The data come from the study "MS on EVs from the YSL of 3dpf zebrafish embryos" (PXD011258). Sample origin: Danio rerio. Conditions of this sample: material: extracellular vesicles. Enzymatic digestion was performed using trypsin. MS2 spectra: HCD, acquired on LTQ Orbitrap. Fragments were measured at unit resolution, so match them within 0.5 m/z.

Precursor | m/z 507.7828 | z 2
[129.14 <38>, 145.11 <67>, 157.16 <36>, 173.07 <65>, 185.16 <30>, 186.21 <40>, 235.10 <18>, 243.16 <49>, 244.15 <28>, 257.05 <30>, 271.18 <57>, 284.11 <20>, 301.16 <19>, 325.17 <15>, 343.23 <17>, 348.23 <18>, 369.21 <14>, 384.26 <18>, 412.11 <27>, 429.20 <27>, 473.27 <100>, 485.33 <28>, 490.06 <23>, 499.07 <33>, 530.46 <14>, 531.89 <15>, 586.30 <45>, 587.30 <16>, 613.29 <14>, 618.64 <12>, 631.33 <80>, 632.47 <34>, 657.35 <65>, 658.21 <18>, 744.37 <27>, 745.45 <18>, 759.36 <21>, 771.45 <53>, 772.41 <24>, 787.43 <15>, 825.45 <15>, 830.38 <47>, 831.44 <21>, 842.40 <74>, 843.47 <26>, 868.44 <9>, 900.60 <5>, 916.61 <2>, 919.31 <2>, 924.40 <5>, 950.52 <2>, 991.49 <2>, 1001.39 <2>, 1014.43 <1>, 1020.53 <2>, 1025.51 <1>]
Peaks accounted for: 301.16 [y3 +GPK], 530.46 [y5 +KT], 243.16 [b2 +[Acetyl]-AE], 485.33 [b4 +NK], 613.29 [b5 +K], 771.45 [b7 +TG], 868.44 [b8 +P], 129.14 [y1-H2O], 284.11 [y3-NH3], 384.26 [y4-H2O], 499.07 [precursor-H2O^2]
Peptide candidates:
1. [Acetyl]-AENKKTGPK, probable, 85%
2. something else, unlikely, 15%
PTMs: acetylation on the N-terminus; Elemental formula: C43H75N13O15; Theoretical neutral mass: 1013.5506 Da; Explained intensity: 20%; Bonds covered: 6 of 8; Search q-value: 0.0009; From protein: 28S rRNA (Cytosine(4447)-C(5))-methyltransferase (nop2, A0A8M1P6F7)